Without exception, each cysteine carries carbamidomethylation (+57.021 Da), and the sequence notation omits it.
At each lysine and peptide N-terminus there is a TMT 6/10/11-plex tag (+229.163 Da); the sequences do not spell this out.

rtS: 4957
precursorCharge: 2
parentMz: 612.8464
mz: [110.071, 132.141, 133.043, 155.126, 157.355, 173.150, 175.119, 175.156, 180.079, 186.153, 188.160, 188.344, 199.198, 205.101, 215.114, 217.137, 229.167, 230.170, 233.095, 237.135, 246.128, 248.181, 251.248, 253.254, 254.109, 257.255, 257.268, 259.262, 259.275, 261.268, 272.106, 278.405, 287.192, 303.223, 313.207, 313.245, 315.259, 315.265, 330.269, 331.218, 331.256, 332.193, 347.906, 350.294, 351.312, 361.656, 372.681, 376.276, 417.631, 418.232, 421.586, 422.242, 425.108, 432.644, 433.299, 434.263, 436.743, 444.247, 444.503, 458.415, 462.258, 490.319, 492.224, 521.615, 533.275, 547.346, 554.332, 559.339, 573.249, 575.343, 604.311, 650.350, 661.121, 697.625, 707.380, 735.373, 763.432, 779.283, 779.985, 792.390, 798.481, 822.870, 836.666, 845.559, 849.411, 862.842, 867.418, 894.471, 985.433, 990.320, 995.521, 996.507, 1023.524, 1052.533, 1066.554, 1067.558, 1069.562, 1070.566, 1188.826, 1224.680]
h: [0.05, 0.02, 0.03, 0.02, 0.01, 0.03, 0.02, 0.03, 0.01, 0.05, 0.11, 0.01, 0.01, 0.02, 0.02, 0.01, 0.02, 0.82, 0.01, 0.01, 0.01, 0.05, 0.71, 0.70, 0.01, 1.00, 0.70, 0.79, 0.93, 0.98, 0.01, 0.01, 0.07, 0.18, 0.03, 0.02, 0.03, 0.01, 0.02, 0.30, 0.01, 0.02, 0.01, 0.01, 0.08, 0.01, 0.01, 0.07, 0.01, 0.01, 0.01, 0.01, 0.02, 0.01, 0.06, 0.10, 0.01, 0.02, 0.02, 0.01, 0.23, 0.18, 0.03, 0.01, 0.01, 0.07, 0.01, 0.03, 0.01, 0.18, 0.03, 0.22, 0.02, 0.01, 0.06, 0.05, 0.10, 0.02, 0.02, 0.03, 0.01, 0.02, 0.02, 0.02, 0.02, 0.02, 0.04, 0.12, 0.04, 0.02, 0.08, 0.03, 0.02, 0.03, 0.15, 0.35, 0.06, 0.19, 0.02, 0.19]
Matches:
1. TMLCGGK (0.99)
Molecular formula: C46[13C]8H95N11[15N]2O14S2
Theoretical neutral mass: 1223.6772 Da
Precursor mass error: +0.9 ppm
Explained intensity: 27%
Backbone bonds with an ion: 6 of 6
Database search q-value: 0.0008
From protein: Trypsin (MGAL_10B010590, A0A8B6E662)
Order taken from the database: none
Ions assigned:
- 376.276: y1
- 433.299: y2
- 490.319: y3
- 650.350: y4
- 763.432: y5
- 894.471: y6
- 331.218: b1
- 462.258: b2
- 575.343: b3
- 735.373: b4
- 792.390: b5
- 849.411: b6
- 444.247: b2-H2O
- 303.223: a1
- 434.263: a2
- 547.346: a3
- 707.380: a4
- 1224.680: precursor
- 133.043: imm. C(cam)
- 230.170: intact tag

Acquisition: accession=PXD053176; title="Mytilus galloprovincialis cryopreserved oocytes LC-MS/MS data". The sample under study is from Mytilus galloprovincialis. Recorded for this sample: material: oocytes; multiplexed conditions: seawater control, DMSO 1.5 M, ethylene glycol 1.5 M, each cryoprotectant with flash freezing or monitored slow freezing; fraction: 6. Digestion of the proteins employed trypsin. Instrument for these spectra: LTQ Orbitrap Elite.